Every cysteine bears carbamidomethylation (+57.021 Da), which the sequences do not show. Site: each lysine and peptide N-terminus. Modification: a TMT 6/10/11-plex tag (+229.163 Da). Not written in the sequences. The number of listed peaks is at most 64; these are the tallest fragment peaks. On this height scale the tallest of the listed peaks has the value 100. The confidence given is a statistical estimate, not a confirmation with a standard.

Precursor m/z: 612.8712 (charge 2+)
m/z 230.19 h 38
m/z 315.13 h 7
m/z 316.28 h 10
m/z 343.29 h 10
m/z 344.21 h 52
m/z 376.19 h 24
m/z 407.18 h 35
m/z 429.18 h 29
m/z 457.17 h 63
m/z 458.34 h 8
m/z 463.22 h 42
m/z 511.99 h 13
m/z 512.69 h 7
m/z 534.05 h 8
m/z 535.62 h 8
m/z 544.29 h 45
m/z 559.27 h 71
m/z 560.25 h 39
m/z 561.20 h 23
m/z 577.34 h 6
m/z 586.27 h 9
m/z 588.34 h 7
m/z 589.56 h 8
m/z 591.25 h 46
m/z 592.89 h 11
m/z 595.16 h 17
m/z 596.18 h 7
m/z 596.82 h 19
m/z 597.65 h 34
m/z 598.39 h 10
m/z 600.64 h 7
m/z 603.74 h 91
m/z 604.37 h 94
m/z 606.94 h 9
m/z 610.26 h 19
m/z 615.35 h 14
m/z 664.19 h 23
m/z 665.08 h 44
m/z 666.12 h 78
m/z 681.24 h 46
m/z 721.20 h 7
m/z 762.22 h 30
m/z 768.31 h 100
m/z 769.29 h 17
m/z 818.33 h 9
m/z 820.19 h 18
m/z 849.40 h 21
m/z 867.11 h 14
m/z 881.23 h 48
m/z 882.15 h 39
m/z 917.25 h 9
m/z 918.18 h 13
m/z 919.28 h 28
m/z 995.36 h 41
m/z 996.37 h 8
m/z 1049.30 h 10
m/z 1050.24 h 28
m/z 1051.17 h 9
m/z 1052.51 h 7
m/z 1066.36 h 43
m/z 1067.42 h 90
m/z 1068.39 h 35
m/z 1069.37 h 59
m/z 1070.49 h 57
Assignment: NLSAFSK
P(correct): 0.99
Monoisotopic mass: 1223.7280 Da | Precursor error: -0.1 ppm | Bond coverage: 6 of 6 | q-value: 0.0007 | From protein: E3 SUMO-protein ligase RanBP2 (Ranbp2, Q9ERU9) | Position in protein: 2433-2439 | Species: Mus musculus | Observed mass: 1223.728 Da
Assignments: [(768.31, "y5"), (603.74, "precursor-H2O++"), (457.17, "b2"), (344.21, "b1"), (881.23, "y6"), (681.24, "y4"), (544.29, "b3"), (463.22, "y2"), (762.22, "b5"), (429.18, "a2"), (376.19, "y1"), (664.19, "y4-NH3"), (849.40, "b6"), (610.26, "y3"), (769.29, "y5 13C"), (615.35, "b4"), (316.28, "a1"), (458.34, "b2 13C")]

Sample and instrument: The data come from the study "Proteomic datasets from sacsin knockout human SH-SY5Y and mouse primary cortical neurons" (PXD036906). Sample organism: Mus musculus. Cleavage enzyme: trypsin. Fragmentation | CID. Low-resolution MS/MS; allow 0.5 m/z on fragment masses.